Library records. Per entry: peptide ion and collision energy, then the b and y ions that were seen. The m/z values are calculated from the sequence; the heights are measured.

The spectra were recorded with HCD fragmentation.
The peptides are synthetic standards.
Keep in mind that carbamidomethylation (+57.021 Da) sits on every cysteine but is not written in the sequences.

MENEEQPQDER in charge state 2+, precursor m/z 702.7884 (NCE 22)
175.119: 0.06 y1
261.090: 0.20 b2
304.162: 0.16 y2
375.133: 0.07 b3
419.188: 0.07 y3
504.176: 0.16 b4
547.247: 0.05 y4
572.747: 0.21 y9++
633.218: 0.20 b5
637.268: 0.06 y10++
644.300: 1.00 y5
761.277: 0.45 b6
772.358: 0.32 y6
901.401: 0.18 y7
1030.444: 0.10 y8
1144.487: 0.26 y9

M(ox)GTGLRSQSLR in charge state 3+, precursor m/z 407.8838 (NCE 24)
175.119: 0.06 y1
188.121: 0.01 y3++
205.064: 0.21 b2
288.203: 0.03 y2
295.666: 0.01 y5++
306.112: 0.03 b3
373.717: 0.14 y6++
375.235: 0.14 y3
430.259: 0.13 y7++
458.770: 0.92 y8++
503.294: 0.02 y4
509.294: 0.51 y9++
524.266: 0.01 b10++
537.804: 1.00 y10++
590.326: 0.07 y5

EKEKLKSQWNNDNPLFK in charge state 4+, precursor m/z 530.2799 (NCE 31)
147.113: 0.36 y1
204.136: 0.15 y3++
252.663: 0.52 y4++
258.145: 0.07 b2
294.181: 0.47 y2
309.684: 0.02 y5++
387.187: 0.07 b3
407.265: 0.21 y3
424.219: 0.05 y7++
424.563: 0.04 b10+++
462.577: 0.02 b11+++
486.280: 0.03 b8++
500.920: 0.08 b12+++
504.318: 1.00 y4
538.934: 0.04 b13+++
579.319: 0.08 b9++
618.361: 0.24 y5
636.341: 0.14 b10++
693.362: 0.13 b11++
733.388: 0.19 y6
745.873: 0.06 y12++
750.876: 0.22 b12++
807.897: 0.11 b13++
847.431: 0.11 y7

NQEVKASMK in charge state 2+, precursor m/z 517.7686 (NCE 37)
147.113: 0.96 y1
243.109: 0.80 b2
278.153: 0.30 y2
282.662: 0.06 y5++
332.197: 0.07 y6++
365.185: 0.62 y3
372.151: 0.41 b3
396.718: 0.04 y7++
436.222: 0.98 y4
460.747: 0.10 y8++
471.220: 0.17 b4
564.317: 0.62 y5
663.386: 0.72 y6
670.352: 0.07 b6
757.384: 0.10 b7
792.428: 1.00 y7
920.487: 0.06 y8

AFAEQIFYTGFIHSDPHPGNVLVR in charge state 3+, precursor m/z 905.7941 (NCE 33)
175.119: 0.17 y1
219.113: 0.39 b2
290.150: 0.18 b3
387.271: 0.04 y3
419.193: 0.06 b4
494.788: 0.13 y9++
547.251: 0.10 b5
660.335: 0.07 b6
664.347: 0.16 y12++
720.889: 0.06 y13++
754.457: 0.68 y7
822.934: 0.10 y15++
873.458: 0.13 y16++
891.516: 0.06 y8
954.989: 0.11 y17++
988.569: 1.00 y9
1028.524: 0.24 y18++
1085.066: 0.12 y19++
1103.596: 0.07 y10
1190.628: 0.11 y11
1327.687: 0.17 y12

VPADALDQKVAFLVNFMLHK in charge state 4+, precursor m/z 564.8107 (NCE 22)
147.113: 0.03 y1
197.128: 0.11 b2
338.186: 0.07 y5++
395.207: 0.07 y6++
444.742: 0.10 y7++
525.634: 0.45 y13+++
528.296: 0.12 y4
554.803: 0.05 b11++
625.350: 0.06 y16+++
628.338: 0.16 b12++
663.692: 0.06 y17+++
675.365: 0.09 y5
682.341: 0.26 b7
684.880: 0.29 b13++
687.371: 0.61 y18+++
704.043: 0.05 b19+++
719.722: 1.00 y19+++
734.414: 0.07 b14++
789.408: 0.22 y6
791.435: 0.08 b15++

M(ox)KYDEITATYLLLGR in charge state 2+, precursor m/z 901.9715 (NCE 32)
175.119: 0.17 y1
232.140: 0.16 y2
276.138: 0.52 b2
345.224: 0.12 y3
439.201: 0.34 b3
458.309: 0.14 y4
554.228: 0.09 b4
571.393: 0.12 y5
683.271: 0.13 b5
734.456: 0.23 y6
796.355: 0.10 b6
835.504: 0.32 y7
906.541: 0.40 y8
1007.588: 1.00 y9
1120.672: 0.41 y10
1249.715: 0.34 y11
1364.742: 0.66 y12
1527.805: 0.76 y13

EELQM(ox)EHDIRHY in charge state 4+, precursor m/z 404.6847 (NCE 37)
182.081: 1.00 y1
294.666: 0.77 y4++
319.140: 0.37 y2
352.180: 0.05 y5++
420.709: 0.87 y6++
475.241: 0.39 y3
485.230: 0.21 y7++
500.235: 0.05 b4
558.748: 0.05 y8++
588.325: 0.85 y4
703.352: 0.75 y5
840.411: 0.21 y6
969.454: 0.10 y7